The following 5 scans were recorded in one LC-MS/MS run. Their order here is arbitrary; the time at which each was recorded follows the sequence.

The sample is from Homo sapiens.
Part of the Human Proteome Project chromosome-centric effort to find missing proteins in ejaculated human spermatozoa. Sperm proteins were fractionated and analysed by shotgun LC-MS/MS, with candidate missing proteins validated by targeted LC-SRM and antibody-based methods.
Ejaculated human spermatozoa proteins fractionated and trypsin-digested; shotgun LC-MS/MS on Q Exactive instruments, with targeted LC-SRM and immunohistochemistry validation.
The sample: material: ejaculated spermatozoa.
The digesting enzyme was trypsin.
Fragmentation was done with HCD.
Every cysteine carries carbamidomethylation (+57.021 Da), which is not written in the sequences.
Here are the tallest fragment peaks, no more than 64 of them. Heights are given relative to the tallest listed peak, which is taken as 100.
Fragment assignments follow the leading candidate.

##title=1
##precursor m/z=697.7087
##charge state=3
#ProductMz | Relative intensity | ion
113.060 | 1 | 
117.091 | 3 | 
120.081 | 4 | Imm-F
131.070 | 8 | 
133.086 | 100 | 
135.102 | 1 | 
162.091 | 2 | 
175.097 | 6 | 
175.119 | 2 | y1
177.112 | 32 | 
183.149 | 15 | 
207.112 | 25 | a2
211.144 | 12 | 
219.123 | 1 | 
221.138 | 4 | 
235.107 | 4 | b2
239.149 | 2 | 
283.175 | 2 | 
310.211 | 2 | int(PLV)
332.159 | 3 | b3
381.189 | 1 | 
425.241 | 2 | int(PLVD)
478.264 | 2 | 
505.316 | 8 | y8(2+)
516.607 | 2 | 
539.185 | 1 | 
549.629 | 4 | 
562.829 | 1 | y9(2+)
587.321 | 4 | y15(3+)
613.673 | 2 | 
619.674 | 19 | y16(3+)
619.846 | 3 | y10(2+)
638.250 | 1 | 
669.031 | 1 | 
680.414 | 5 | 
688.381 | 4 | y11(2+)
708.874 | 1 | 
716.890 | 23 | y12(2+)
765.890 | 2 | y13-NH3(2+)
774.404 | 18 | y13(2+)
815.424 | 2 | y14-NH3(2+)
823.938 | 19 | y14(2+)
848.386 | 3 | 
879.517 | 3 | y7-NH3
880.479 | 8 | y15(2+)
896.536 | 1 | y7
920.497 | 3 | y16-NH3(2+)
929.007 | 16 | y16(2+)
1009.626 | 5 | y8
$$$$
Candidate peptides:
1. SFPLVDGHNDLPQVLRQR (secure)
Elution time: 35.2 minutes

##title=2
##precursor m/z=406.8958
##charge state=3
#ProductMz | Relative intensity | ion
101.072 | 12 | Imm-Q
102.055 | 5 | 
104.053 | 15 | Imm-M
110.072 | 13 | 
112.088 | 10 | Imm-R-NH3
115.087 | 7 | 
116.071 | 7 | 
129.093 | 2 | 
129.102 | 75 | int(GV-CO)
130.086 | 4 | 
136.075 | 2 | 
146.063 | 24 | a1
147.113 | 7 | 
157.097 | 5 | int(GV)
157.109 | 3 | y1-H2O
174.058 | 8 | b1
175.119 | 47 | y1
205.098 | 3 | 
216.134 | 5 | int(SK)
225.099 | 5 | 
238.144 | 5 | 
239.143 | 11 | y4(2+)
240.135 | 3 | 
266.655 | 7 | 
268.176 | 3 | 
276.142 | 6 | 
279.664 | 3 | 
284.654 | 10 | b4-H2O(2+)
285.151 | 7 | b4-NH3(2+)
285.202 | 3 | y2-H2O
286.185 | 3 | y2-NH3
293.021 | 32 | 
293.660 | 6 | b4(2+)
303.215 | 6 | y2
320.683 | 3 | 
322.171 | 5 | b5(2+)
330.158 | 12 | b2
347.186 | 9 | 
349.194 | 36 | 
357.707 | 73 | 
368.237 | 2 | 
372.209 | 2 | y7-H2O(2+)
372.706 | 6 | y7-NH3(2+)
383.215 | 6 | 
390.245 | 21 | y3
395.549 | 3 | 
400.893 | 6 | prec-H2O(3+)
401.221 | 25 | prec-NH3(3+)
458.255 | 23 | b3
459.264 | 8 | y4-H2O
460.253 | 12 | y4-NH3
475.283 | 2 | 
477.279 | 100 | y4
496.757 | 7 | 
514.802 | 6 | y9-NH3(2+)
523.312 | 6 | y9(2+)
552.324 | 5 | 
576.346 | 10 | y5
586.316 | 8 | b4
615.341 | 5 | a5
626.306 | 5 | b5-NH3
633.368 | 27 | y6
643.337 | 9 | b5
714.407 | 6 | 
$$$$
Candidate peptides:
1. [+42.0106]-MRKQGVSSKR (secure)
Elution time: 6.3 minutes

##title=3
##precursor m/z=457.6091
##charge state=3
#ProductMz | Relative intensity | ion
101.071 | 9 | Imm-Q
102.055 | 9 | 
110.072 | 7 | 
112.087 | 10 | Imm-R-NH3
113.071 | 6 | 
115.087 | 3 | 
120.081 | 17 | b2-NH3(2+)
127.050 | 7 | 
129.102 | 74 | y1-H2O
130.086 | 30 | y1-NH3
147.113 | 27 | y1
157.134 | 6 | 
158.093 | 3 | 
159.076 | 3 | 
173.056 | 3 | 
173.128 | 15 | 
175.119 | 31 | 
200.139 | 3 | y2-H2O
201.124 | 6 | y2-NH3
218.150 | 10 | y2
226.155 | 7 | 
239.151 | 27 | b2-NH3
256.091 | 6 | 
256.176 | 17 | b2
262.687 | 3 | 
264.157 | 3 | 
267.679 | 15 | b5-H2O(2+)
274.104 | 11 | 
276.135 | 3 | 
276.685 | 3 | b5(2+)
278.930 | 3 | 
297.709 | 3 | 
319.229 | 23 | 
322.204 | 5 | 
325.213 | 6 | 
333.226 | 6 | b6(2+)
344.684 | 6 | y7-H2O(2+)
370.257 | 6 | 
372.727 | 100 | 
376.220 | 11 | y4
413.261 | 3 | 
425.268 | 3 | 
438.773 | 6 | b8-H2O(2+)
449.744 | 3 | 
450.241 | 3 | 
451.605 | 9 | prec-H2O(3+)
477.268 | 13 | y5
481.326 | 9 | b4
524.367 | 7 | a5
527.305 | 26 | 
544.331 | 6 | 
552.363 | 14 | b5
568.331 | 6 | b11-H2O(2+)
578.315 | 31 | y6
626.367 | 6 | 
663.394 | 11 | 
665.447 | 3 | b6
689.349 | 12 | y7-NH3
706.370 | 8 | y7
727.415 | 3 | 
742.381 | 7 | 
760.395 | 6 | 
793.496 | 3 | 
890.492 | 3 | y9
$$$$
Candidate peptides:
1. VRPKALQTTGTAK (secure)
Elution time: 6.5 minutes

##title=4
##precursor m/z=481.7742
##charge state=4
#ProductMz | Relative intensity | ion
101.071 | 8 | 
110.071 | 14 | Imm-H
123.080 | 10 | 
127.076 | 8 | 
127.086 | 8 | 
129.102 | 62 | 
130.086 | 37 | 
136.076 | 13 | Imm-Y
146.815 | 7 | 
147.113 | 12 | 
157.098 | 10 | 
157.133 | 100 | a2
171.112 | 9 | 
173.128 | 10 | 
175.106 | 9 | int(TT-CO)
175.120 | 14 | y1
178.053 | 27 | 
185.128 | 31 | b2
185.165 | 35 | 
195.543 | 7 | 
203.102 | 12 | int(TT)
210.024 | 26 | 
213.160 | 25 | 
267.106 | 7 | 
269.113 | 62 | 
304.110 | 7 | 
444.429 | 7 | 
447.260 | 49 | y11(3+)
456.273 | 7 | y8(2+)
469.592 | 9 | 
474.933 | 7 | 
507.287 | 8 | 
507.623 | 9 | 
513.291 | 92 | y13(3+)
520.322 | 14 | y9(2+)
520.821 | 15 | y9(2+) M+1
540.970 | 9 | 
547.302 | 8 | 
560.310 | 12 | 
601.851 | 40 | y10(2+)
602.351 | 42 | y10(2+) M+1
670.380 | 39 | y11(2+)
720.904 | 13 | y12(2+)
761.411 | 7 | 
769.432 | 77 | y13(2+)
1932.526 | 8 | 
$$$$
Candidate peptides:
1. ALTTPTHYKLTPRPATR (secure)
Elution time: 16.6 minutes

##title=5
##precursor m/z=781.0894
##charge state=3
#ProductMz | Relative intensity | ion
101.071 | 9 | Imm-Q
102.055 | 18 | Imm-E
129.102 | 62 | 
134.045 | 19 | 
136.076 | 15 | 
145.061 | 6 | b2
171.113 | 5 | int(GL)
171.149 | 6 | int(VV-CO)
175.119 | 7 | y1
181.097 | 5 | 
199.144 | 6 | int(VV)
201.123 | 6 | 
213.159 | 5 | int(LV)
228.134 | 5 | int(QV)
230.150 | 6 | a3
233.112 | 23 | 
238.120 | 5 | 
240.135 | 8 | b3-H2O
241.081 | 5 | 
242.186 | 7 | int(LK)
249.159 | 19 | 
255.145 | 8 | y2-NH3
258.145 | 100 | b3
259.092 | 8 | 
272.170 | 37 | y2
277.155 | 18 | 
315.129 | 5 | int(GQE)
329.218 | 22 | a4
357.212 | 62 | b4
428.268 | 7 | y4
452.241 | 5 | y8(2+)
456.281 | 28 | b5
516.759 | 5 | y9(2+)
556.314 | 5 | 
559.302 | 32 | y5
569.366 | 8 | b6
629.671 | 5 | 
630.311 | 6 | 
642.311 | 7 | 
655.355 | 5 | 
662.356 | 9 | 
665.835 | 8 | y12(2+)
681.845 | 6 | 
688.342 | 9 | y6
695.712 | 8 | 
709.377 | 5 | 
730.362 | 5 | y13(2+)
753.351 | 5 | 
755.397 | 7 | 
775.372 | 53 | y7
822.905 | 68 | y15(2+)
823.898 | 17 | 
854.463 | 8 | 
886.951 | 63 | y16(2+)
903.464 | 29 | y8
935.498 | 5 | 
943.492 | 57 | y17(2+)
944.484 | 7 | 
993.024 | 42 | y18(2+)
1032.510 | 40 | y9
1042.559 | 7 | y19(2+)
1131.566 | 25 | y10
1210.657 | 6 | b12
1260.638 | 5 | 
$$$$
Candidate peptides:
1. SGLVVLKGQEAQVEKSEMGVPR (secure)
Elution time: 26.4 minutes